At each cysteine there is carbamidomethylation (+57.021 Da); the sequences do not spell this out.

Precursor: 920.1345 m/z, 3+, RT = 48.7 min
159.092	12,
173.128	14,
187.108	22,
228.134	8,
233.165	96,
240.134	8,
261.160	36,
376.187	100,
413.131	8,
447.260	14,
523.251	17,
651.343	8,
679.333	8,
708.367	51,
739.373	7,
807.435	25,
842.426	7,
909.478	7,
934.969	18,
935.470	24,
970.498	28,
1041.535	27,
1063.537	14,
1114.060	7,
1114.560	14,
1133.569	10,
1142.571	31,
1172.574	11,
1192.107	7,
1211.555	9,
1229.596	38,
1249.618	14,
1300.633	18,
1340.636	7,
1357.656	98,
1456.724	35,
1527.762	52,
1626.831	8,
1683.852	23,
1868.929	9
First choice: FIDVGTGSLGQGVAVGAGMAYVGKNFDK [firm, 99%]
Elemental formula: C123H192N32O38S | Calculated mass: 2757.3796 Da | Mass error: +0.7 ppm | Species: Drosophila melanogaster | Peptide ends: one end was not made by the enzyme | Residues the ladder does not order: F1-I2, G7-L9, G10-Q11, N25-K28
Fragment annotation:
int(GVA): 228.134
a(2): 233.165
b(2): 261.160
b(3): 376.187
y(4): 523.251
y(5): 651.343
y(13)²⁺: 679.333
y(6): 708.367
y(7): 807.435
y(17)²⁺: 842.426
y(19)²⁺: 934.969
y(19)²⁺ M+1: 935.470
y(8): 970.498
y(9): 1041.535
y(22)²⁺: 1063.537
y(23)²⁺: 1114.060
b(12)-H2O: 1114.560
y(24)-H2O²⁺: 1133.569
y(24)²⁺: 1142.571
y(10): 1172.574
y(25)²⁺: 1192.107
y(11): 1229.596
y(26)²⁺: 1249.618
y(12): 1300.633
y(13)-NH3: 1340.636
y(13): 1357.656
y(14): 1456.724
y(15): 1527.762
y(16): 1626.831
y(17): 1683.852
y(19): 1868.929

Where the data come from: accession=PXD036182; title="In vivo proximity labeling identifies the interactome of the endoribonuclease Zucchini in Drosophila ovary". Species sampled: Drosophila melanogaster. The sample: material: ovary; genotype: transgenic Zucchini-TurboID; treatment: bait: Zucchini-TurboID; extract: streptavidin-enriched biotinylated peptides. Protease: trypsin. Instrument used: Orbitrap Eclipse. Fragmentation used: HCD.